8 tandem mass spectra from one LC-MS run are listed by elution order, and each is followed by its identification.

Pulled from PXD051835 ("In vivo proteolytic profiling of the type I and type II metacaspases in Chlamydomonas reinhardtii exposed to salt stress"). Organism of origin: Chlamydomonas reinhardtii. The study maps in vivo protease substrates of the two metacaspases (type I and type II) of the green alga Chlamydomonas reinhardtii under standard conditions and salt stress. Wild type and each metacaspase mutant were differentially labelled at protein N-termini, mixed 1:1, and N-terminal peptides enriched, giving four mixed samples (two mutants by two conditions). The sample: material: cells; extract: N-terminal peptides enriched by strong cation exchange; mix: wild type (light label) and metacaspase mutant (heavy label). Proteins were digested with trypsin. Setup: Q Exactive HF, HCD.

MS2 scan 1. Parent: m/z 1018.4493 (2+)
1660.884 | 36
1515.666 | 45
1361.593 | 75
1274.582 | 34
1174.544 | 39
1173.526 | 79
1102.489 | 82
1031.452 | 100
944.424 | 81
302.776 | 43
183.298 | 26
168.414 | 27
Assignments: y13 944.424 | y14 1031.452 | y15 1102.489 | y16 1173.526 | y17 1274.582 | y18 1361.593
Proposed peptides:
1. EAANAAM(ox)STAASGGAGGGGGGGANR [90%]
Monoisotopic mass: 2034.8773 Da
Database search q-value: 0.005

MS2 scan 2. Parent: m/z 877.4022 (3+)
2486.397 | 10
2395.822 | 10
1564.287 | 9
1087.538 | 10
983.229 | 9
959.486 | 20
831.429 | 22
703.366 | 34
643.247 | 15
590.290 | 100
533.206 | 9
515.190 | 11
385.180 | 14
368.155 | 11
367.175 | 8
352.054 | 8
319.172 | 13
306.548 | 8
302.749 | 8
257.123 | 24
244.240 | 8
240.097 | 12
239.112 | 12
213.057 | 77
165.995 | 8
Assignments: internal-QQ 257.123 | y3 319.172 | internal-QQQ 385.180 | b4-H2O 515.190 | b4 533.206 | y6 590.290 | b5-H2O 643.247 | y7 703.366 | y8 831.429 | y9 959.486 | y10 1087.538
Proposed peptides:
1. EM(ox)QQQQQGGQQQQQQQLPSSSGR [90%]
Monoisotopic mass: 2629.1899 Da
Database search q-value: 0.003
Protein match: Uncharacterized protein (CHLRE_15g640850v5, A0A2K3CWE8)
Residues: 78-100

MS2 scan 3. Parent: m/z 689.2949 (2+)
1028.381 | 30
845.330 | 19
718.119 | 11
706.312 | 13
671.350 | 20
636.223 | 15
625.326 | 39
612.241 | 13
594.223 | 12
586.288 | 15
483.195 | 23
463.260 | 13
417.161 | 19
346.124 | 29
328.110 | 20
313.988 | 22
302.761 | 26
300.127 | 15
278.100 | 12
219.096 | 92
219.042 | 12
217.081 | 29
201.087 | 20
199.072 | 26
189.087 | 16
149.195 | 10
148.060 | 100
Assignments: y1 148.060 | a2 189.087 | b2-H2O 199.072 | y2-H2O 201.087 | b2 217.081 | y2 219.096 | b3-H2O 328.110 | b3 346.124 | b4 417.161 | y7-H2O 586.288 | b10 845.330 | b13-H2O 1028.381
Proposed peptides:
1. DTEAEGGGGAGGSIAE [90%]
Monoisotopic mass: 1376.5692 Da
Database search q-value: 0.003
Protein match: Uncharacterized protein (CHLRE_09g391100v5, A0A2K3DDH8)
Residues: 502-517

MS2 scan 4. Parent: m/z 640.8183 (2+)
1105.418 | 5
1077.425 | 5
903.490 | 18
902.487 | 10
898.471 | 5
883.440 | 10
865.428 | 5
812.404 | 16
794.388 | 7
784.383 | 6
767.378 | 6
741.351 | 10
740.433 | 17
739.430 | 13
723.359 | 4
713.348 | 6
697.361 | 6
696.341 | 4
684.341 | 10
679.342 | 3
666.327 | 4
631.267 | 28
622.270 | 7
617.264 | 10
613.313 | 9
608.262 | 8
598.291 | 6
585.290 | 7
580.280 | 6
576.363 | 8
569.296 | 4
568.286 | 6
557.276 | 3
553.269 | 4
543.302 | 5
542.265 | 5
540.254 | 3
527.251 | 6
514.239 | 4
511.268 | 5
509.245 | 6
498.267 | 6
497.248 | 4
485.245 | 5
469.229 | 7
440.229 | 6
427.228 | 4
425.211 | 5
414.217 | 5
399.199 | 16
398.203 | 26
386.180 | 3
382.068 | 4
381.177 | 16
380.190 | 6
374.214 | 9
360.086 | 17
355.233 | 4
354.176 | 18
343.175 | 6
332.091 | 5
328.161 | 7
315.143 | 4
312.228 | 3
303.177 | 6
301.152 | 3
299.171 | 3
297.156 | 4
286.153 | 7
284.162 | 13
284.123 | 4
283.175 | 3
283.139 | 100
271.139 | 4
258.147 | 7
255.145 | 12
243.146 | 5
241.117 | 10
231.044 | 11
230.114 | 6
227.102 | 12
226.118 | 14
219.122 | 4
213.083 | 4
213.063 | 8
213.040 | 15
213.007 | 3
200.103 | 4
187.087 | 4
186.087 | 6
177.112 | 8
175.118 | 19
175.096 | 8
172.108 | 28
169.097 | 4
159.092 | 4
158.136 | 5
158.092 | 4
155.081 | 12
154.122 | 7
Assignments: immonium W 159.092 | y2-H2O 226.118 | y2-NH3 227.102 | y3-H2O 283.139 | y3-NH3 284.123 | b2 286.153 | y3 301.152 | b3 343.175 | y4-H2O 380.190 | y4-NH3 381.177 | y4 398.203 | b4 414.217 | b5 485.245 | b6 542.265 | y7-NH3 580.280 | b7 613.313 | b8-H2O 666.327 | b8 684.341 | b9-H2O 723.359 | b10-H2O 794.388 | b10 812.404 | b11-H2O 865.428 | b11 883.440
Proposed peptides:
1. VWGAAGAAGAAPGQP [99%]
Monoisotopic mass: 1279.6309 Da
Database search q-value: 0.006
Protein match: thiamine diphosphokinase (CHLRE_01g040050v5, A0A2K3E7B3)
Residues: 429-443

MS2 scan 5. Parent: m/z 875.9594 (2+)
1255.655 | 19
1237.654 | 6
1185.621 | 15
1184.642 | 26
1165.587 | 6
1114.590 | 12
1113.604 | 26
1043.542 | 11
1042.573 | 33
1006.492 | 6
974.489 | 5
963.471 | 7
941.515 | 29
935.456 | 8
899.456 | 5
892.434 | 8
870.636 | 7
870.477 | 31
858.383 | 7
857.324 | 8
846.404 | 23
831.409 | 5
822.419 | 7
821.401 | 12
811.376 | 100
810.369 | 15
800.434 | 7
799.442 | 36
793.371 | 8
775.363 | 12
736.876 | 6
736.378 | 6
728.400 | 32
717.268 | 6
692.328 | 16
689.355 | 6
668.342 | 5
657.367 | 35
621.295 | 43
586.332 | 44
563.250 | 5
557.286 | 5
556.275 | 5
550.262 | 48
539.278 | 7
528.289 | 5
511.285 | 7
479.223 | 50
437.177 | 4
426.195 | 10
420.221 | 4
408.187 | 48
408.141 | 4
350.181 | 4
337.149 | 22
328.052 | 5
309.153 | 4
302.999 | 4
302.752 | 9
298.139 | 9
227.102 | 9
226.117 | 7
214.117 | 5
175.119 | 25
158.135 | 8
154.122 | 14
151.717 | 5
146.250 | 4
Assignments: y1 175.119 | internal-AAA 214.117 | b2 226.117 | b3-NH3 337.149 | b4-NH3 408.187 | b5-NH3 479.223 | b6-NH3 550.262 | y6 586.332 | b7-NH3 621.295 | y7 657.367 | b8-NH3 692.328 | y8 728.400 | b9-NH3 793.371 | y9 799.442 | y10 870.477 | b11-NH3 935.456 | y11 941.515 | b12-NH3 1006.492 | y12 1042.573 | y13 1113.604 | b14 1165.587 | y14 1184.642 | y15-H2O 1237.654 | y15 1255.655
Proposed peptides:
1. QPQAAAAATAAAAAPAAATR [99%]
Monoisotopic mass: 1749.9122 Da
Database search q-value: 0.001
Protein match: Uncharacterized protein (CHLRE_07g316800v5, A0A2K3DIQ1)
Residues: 91-110

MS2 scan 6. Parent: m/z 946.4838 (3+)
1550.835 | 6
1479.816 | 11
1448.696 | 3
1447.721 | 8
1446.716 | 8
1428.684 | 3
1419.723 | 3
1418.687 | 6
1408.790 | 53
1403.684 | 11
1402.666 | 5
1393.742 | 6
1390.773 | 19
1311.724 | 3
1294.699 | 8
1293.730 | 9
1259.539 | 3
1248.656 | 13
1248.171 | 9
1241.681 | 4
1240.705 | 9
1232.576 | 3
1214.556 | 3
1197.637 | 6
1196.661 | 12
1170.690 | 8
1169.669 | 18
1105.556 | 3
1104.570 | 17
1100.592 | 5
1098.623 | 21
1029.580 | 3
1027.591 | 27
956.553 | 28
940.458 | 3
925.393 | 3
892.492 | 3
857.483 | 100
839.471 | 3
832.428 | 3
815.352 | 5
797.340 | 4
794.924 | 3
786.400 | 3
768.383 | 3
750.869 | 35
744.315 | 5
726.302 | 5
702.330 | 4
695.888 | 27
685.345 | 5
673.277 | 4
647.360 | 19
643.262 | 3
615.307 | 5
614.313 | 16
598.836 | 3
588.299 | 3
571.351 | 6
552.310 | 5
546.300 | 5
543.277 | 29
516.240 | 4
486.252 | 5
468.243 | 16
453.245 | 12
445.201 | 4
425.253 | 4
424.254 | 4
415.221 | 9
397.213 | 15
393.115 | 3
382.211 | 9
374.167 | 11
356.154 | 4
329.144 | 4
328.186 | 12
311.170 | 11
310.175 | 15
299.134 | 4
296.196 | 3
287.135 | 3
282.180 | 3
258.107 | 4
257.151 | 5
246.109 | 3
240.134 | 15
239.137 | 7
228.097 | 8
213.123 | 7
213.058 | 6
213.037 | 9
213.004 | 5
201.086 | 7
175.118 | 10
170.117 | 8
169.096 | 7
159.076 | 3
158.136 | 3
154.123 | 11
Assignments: internal-SA 159.076 | internal-AP 169.096 | y1 175.118 | internal-EA 201.086 | internal-SAS-H2O 228.097 | b3-H2O 240.134 | internal-SAS 246.109 | internal-QE 258.107 | internal-ASAG 287.135 | b4-H2O 311.170 | internal-AQE 329.144 | internal-PAAAA 382.211 | internal-PAAAAA 453.245 | y5 546.300 | b8 615.307 | y14-H2O++ 647.360 | y15-H2O++ 695.888 | y8-H2O 839.471 | y8 857.483 | y9 956.553 | y10 1027.591 | y11 1098.623 | y12 1169.669 | y13 1240.705 | y14-H2O 1293.730 | y14-NH3 1294.699 | y14 1311.724 | y15-H2O 1390.773 | y15 1408.790 | y16 1479.816
Proposed peptides:
1. AVSASAGAATDGAQEAAPAAAAAVPTLTAAQR [90%]
Monoisotopic mass: 2836.4315 Da
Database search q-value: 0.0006
Protein match: Uncharacterized protein (CHLRE_07g313050v5, A0A2K3DIH6)
Residues: 31-62

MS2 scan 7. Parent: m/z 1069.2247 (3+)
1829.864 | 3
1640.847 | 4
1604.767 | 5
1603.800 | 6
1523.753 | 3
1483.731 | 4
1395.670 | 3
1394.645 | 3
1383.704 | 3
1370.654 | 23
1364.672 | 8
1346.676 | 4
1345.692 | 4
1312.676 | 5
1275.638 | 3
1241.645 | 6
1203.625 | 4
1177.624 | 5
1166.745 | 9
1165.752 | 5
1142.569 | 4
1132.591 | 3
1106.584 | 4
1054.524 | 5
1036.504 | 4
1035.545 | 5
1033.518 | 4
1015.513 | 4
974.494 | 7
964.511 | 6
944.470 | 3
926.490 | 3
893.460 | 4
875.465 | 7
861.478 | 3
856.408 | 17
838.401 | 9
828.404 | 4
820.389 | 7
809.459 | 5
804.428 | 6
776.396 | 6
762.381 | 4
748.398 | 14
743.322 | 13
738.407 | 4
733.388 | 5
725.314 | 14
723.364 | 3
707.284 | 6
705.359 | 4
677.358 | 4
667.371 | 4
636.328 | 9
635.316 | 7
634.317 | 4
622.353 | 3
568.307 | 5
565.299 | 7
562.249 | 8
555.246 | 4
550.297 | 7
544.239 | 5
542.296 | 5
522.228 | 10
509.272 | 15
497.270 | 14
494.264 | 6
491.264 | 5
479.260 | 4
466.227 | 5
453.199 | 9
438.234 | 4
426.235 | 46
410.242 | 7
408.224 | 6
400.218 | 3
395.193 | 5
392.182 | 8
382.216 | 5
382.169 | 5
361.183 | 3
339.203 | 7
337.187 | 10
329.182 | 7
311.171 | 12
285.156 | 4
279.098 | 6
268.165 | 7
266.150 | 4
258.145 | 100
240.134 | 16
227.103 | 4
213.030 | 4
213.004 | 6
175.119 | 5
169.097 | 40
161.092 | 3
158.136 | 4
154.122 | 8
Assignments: y2 161.092 | y3-H2O 240.134 | y3 258.145 | internal-PAP 266.150 | internal-PAV 268.165 | b2 279.098 | internal-AAAA 285.156 | y4-H2O 311.171 | y4 329.182 | internal-PAAP 337.187 | internal-PAVA 339.203 | b3 392.182 | internal-APEP 395.193 | internal-PAAAP 408.224 | internal-PAVAA 410.242 | y5 426.235 | internal-PTPAA 438.234 | internal-PAAPE 466.227 | internal-PAAAPA 479.260 | internal-PEPAV 494.264 | y6 497.270 | internal-PTPAAA 509.272 | b5-H2O 562.249 | internal-PEPAVA 565.299 | y7 568.307 | b6-H2O 725.314 | b6 743.322 | y10 809.459 | b7-H2O 838.401 | b7 856.408 | b9-H2O 1036.504 | b13 1364.672 | b16 1603.800
Proposed peptides:
1. DYLSTYLPTPAAAPAAPEPAVAASAVAAAAPAPAA [90%]
Monoisotopic mass: 3204.6343 Da
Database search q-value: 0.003
Protein match: glycerol-3-phosphate dehydrogenase (CHLRE_13g577450v5, A0A2K3D061)
Residues: 674-708

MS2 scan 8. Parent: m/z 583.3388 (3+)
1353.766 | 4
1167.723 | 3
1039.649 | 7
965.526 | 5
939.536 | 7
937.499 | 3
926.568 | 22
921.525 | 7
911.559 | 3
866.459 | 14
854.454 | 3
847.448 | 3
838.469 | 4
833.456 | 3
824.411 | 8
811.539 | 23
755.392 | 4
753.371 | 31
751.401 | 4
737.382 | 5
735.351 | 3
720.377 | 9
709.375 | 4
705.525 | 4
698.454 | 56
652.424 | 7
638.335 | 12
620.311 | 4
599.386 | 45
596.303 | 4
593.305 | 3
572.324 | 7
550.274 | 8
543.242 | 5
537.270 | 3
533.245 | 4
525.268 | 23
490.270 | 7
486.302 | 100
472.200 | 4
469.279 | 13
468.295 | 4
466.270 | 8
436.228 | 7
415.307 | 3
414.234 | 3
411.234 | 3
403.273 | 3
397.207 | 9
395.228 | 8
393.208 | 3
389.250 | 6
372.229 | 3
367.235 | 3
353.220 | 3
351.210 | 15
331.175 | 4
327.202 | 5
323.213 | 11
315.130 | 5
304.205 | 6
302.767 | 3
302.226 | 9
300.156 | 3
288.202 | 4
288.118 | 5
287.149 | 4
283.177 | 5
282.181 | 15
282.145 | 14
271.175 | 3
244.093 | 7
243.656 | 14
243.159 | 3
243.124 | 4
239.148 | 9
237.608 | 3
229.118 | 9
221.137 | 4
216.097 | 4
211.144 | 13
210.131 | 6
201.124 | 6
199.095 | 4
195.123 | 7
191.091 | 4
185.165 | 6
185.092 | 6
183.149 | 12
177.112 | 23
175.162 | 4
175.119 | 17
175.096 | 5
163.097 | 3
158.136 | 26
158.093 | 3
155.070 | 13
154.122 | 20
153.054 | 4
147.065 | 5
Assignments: y1-NH3 158.093 | y1 175.119 | b2 185.092 | y4++ 243.656 | y2-NH3 271.175 | b3 282.145 | internal-APL 282.181 | y2 288.202 | internal-LAD 300.156 | internal-ADQ 315.130 | internal-APLA 353.220 | a4 367.235 | y3 389.250 | b4 395.228 | internal-PLAD 397.207 | b5 466.270 | y4-H2O 468.295 | y4-NH3 469.279 | internal-DQLD 472.200 | y4 486.302 | internal-PLADQ 525.268 | y5 599.386 | y6 698.454 | y7 811.539 | y8 926.568 | y9 1039.649 | y12 1353.766
Proposed peptides:
1. (ac)-AAPLADQLDIVIPTIR [99%]
Monoisotopic mass: 1746.9880 Da
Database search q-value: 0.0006
Protein match: UDP-arabinopyranose mutase (EZY11, A2PZC2)
Residues: 2-17